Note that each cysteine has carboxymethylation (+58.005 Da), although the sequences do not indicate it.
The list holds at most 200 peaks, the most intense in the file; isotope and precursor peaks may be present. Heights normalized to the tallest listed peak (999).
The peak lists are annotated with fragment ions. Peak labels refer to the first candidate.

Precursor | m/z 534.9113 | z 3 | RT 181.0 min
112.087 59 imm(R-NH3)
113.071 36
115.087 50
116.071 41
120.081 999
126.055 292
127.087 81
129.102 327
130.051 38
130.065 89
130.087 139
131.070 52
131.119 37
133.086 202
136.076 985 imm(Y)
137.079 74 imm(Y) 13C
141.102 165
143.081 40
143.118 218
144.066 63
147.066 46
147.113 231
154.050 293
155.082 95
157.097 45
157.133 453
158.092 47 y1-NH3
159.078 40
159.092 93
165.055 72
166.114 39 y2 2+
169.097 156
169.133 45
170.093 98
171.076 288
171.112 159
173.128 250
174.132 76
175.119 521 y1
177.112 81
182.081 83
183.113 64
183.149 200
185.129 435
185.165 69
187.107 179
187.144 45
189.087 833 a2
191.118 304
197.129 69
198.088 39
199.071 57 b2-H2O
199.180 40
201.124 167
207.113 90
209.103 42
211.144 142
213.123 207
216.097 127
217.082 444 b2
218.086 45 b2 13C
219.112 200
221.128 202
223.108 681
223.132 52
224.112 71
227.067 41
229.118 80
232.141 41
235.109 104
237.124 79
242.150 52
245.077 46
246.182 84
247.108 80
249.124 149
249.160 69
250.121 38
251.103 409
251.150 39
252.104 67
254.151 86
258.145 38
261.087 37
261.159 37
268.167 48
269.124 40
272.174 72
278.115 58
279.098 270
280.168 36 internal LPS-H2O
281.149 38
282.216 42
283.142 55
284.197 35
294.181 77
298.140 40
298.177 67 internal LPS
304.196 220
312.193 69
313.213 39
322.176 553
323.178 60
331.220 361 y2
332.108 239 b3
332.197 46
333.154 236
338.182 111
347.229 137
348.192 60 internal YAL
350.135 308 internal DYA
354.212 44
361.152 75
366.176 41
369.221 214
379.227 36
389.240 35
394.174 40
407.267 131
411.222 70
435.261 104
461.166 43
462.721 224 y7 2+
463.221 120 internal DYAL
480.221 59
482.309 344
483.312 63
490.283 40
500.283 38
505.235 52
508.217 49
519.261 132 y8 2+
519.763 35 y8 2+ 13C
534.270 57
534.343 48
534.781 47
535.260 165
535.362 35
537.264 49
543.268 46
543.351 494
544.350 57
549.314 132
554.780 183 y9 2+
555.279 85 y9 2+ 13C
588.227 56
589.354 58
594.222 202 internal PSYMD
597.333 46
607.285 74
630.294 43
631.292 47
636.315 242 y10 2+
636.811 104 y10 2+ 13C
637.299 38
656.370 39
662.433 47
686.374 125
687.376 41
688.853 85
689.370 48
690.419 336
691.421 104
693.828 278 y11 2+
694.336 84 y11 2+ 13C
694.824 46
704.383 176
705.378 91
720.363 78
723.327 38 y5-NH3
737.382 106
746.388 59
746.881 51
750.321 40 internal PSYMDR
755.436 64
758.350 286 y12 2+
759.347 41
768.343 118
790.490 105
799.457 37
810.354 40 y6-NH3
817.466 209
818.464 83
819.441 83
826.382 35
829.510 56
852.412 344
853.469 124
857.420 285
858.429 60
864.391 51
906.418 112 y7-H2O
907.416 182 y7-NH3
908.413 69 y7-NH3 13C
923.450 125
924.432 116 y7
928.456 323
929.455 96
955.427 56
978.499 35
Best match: SEDYALPSYMDRR (very strong, 99%)
Modified residues: none | Formula: C68H103N19O24S | Monoisotopic mass: 1601.7144 Da | Precursor error: -1.5 ppm | Share of listed intensity explained: 26% | Bonds covered: 8 of 12 | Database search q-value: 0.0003 | Protein match: Cytochrome c oxidase subunit 4 (COX4I1, A0A2R8MBJ1) | Location: 30-42

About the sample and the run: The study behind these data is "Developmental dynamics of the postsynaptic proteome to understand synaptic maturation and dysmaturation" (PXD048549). Species in the dataset: Callithrix jacchus and Mus musculus. Recorded for this sample: health: normal; time: adult; extract: postsynaptic density fraction. Proteolysis: trypsin. The instrument was Q Exactive HF-X, and the fragmentation method was HCD.